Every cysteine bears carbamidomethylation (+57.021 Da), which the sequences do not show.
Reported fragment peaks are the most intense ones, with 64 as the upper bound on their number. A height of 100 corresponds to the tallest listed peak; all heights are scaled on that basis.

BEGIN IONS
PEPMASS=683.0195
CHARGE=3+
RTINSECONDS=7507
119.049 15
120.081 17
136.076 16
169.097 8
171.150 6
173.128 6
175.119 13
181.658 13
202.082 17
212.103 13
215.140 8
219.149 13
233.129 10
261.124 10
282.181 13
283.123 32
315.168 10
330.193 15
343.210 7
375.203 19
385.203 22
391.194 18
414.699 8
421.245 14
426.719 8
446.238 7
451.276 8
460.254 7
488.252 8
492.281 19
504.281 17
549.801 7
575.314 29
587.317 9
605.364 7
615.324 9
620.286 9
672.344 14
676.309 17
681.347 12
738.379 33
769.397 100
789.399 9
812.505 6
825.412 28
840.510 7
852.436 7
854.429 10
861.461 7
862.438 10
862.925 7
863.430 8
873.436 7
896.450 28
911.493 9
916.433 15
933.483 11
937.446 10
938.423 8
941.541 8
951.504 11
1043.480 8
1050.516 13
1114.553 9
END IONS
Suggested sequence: VFQAPYVGAVVM[+15.9949]PGGASQPR
Certainty: 90%
PTMs: oxidation on M12
Elemental formula: C92H143N25O26S
Calculated monoisotopic mass: 2046.0357 Da
Share of listed intensity explained: 36%
Bond coverage: 9 of 19
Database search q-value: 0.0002
Protein: Aspartate--tRNA(Asp/Asn) ligase (aspS, P9WFW3)
Position in protein: 308-327
Protein's organism: Mycobacterium tuberculosis
Residues the ladder does not order: V1-Q3, P5-G8, G15-P19
Interpreted peaks:
imm. F: 120.081
imm. Y: 136.076
y1: 175.119
int PGG: 212.103
a2: 219.149
b3: 375.203
y8²⁺: 385.203
b4: 446.238
int PYVGA: 488.252
int PYVGAV: 587.317
y6: 615.324
y7: 672.344
y8: 769.397
y9-CH4SO: 852.436
b8: 862.438
y9: 916.433
b9: 933.483
y10-CH4SO: 951.504

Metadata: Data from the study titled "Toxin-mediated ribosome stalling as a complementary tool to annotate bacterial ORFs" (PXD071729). The sample under study is from Mycobacterium tuberculosis H37Rv. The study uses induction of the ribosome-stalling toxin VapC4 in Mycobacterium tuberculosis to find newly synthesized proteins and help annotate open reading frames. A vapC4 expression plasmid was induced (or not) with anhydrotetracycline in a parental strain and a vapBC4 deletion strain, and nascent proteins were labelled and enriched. Proteins were cut into peptides with trypsin. Tandem mass spectra were obtained on Orbitrap Eclipse.